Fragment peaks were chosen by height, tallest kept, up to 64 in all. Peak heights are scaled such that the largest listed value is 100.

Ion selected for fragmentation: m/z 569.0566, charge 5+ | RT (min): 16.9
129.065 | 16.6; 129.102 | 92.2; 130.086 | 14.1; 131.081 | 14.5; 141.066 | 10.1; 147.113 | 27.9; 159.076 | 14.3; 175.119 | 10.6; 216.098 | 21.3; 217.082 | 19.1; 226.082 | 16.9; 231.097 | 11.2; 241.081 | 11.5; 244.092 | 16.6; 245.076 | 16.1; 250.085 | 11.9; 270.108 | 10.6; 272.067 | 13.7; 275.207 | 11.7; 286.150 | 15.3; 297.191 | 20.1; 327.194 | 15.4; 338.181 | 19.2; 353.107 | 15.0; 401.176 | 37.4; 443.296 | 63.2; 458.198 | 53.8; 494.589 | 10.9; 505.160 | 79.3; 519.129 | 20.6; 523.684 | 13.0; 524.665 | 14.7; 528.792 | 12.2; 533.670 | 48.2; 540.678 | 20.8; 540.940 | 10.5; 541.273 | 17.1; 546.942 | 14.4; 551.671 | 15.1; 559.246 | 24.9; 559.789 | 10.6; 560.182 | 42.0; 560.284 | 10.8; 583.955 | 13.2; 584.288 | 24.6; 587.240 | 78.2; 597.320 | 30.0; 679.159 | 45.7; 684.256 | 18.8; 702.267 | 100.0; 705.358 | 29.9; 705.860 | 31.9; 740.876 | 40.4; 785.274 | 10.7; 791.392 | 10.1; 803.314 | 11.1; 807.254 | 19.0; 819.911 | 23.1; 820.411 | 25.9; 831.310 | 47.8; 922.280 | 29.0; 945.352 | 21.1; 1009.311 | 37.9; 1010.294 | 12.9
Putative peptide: REDGEDENEEGTASEHGGQNKEPAKK
Match probability: 0.99
Modified residues: none | Calculated monoisotopic mass: 2840.2445 Da | Error: +0.7 ppm | Explained intensity: 52% | Observed mass: 2840.247 Da | Residues the ladder does not order: R1-E2, G11-T12, S14-E15, G17-E22, P23-A24
Ions assigned:
- y1, 147.113
- y2, 275.207
- y4, 443.296
- y10 2+, 528.792
- y11 2+, 597.320
- y13 2+, 705.358
- y14 2+, 740.876
- y16 2+, 819.911
- y16 3+, 546.942
- b2, 286.150
- b3, 401.176
- b4, 458.198
- b5, 587.240
- b6, 702.267
- b7, 831.310
- b8, 945.352
- y1-H2O, 129.102
- y1-NH3, 130.086
- b6-H2O, 684.256
- a5, 559.246
- a7, 803.314
- int. PAK, 297.191
- y13 2+ 13C, 705.860
- y16 2+ 13C, 820.411

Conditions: The sample comes from Homo sapiens. The sample: clinical group: histologically normal; time: fetal; material: liver; extract: basic reversed-phase peptide fractionation; method: basic reversed-phase fractionation, LTQ Orbitrap Elite; fraction: 25. The peptide ions were fragmented by HCD.